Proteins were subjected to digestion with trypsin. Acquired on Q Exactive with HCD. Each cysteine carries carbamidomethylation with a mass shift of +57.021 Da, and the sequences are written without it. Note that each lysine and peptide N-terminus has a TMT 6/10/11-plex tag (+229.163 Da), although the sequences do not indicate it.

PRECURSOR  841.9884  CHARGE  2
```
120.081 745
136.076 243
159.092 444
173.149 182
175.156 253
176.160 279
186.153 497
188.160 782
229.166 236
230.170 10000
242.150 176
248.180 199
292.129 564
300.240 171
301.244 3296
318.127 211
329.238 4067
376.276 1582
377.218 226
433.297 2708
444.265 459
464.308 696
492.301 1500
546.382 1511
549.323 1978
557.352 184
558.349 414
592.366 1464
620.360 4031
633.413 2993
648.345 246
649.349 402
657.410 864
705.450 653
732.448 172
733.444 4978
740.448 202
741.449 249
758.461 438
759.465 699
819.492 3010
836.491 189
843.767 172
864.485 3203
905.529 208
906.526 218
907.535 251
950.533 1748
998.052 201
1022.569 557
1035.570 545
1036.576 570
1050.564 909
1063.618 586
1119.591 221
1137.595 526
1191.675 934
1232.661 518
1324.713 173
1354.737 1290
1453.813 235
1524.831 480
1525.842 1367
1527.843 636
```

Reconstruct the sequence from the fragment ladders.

Charge 2+ and m/z 841.9884 put the neutral mass of the precursor at 1681.962 Da.

y ladder (C-terminus first), start = water + proton (19.018):
y1 376.276: +357.258 = K(+229.16)
y2 433.297: +57.021 = G
y3 546.382: +113.085 = L/I
y4 633.413: +87.031 = S
y5 819.492: +186.079 = W
y6 950.533: +131.041 = M
y7 1063.618: +113.085 = L/I
y? 1191.675: +128.057 = a gap that fits Q, or A + G (order open)
y? 1354.737: +163.062 = Y
Subtract the last y ion from the whole peptide (MH+): 328.23 = V with the terminal +229.16

b series, read from the N-terminus, beginning at a proton (1.007):
b1 329.238: +328.231 = V with the terminal +229.16
b2 492.301: +163.063 = Y
b3 549.323: +57.022 = G
b4 620.360: +71.037 = A
b5 733.444: +113.084 = L/I
b6 864.485: +131.041 = M
b7 1050.564: +186.079 = W
b8 1137.595: +87.031 = S
Remaining mass between the last b ion and MH+ - H2O: 527.36 = a gap, left open

For the matched peptide, VYGALMWSLGK, the calculated mass is 1681.963 Da. These steps cannot tell L from I.

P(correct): 99%
Identified fragments:
- Y immonium, 136.08
- W immonium, 159.09
- whole tag, 230.17
- int(GAL), 242.15
- int(YGA), 292.13
- a1, 301.24
- int(MW), 318.13
- b1, 329.24
- y1, 376.28
- y2, 433.30
- a2, 464.31
- b2, 492.30
- y3, 546.38
- b3, 549.32
- a4, 592.37
- b4, 620.36
- y4, 633.41
- a5, 705.45
- b5, 733.44
- y5, 819.49
- a6, 836.49
- b6, 864.49
- y6, 950.53
- a7, 1022.57
- b7, 1050.56
- y7, 1063.62
- b8-H2O, 1119.59
- b8, 1137.60
- y9, 1191.68
- b9-H2O, 1232.66
- y10, 1354.74